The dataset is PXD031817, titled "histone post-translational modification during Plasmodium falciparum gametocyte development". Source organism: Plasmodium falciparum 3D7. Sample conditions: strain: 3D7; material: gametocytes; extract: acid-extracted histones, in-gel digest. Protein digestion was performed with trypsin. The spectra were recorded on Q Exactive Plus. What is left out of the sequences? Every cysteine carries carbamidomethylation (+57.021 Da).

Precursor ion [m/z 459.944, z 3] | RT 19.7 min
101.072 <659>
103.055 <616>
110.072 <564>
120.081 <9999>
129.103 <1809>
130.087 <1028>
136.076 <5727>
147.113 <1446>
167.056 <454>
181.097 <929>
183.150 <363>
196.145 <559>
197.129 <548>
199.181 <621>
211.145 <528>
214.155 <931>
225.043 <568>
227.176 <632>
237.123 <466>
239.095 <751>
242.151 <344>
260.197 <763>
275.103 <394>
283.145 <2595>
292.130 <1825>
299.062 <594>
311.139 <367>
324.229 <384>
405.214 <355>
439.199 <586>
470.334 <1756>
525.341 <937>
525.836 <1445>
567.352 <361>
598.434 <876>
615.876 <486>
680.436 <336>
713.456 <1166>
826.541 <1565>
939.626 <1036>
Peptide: FYQIIDKPIIK
Certainty: 0.99
Modifications: none; Molecular formula: C68H108N14O16; Theoretical neutral mass: 1376.8068 Da; Explained intensity: 85%; Bonds covered: 9 of 10; Source protein: Regulator of chromosome condensation, putative (PF3D7_0711500, C0H4M6); Residues: 627-637; Taxon: Plasmodium falciparum; Precursor neutral mass: 1376.810 Da; Residues whose order the peaks leave open: P8-I9
Interpreted peaks:
101.072 <659> = imm(Q)
103.055 <616> = ?
110.072 <564> = ?
120.081 <9999> = imm(F)
129.103 <1809> = y1-H2O
130.087 <1028> = y1-NH3
136.076 <5727> = imm(Y)
147.113 <1446> = y1
167.056 <454> = ?
181.097 <929> = ?
183.150 <363> = int(PI-CO)
196.145 <559> = ?
197.129 <548> = ?
199.181 <621> = int(II-CO)
211.145 <528> = int(PI)
214.155 <931> = int(QI-CO)
225.043 <568> = ?
227.176 <632> = int(II)
237.123 <466> = ?
239.095 <751> = ?
242.151 <344> = int(QI)
260.197 <763> = y2
275.103 <394> = ?
283.145 <2595> = a2
292.130 <1825> = int(YQ)
299.062 <594> = ?
311.139 <367> = b2
324.229 <384> = int(PII)
405.214 <355> = int(YQI)
439.199 <586> = b3
470.334 <1756> = y4
525.341 <937> = y9-H2O^2+
525.836 <1445> = y9-NH3^2+
567.352 <361> = ?
598.434 <876> = y5
615.876 <486> = y10^2+
680.436 <336> = ?
713.456 <1166> = y6
826.541 <1565> = y7
939.626 <1036> = y8